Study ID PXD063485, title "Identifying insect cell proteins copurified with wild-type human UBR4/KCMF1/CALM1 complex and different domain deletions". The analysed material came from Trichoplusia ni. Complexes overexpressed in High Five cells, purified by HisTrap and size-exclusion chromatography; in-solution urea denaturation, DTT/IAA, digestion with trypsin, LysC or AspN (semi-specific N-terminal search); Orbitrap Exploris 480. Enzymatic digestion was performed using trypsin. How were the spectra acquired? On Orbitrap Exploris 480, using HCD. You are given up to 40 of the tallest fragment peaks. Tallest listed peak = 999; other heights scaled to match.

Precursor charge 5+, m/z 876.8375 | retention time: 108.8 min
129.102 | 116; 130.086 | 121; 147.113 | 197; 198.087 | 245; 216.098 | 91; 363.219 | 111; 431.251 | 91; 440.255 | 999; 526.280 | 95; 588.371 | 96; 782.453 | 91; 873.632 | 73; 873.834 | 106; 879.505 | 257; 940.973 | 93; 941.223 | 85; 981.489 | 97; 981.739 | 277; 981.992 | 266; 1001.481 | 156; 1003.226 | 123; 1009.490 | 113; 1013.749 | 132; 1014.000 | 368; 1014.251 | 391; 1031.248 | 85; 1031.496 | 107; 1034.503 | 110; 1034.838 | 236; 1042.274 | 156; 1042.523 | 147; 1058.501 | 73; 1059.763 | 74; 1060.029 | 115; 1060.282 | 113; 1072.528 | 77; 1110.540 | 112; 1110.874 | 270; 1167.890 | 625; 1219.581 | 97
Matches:
1. GSALEYAYIDVRDEYRDDQTRLSVWVLDGDPGHTNLLK (0.60)
Measured neutral mass: 4379.151 Da
Peak assignments: y1-H2O 129.102, y1-NH3 130.086, y1 147.113, b3-H2O 198.087, b3 216.098, y6++ 363.219, y8-H2O++ 431.251, y8++ 440.255, y10++ 526.280, y5 588.371, y7 782.453, y8 879.505, b25+++ 1001.481, b26+++ 1034.503, b26+++ 13C 1034.838, b28+++ 1110.540, b28+++ 13C 1110.874, b30+++ 1167.890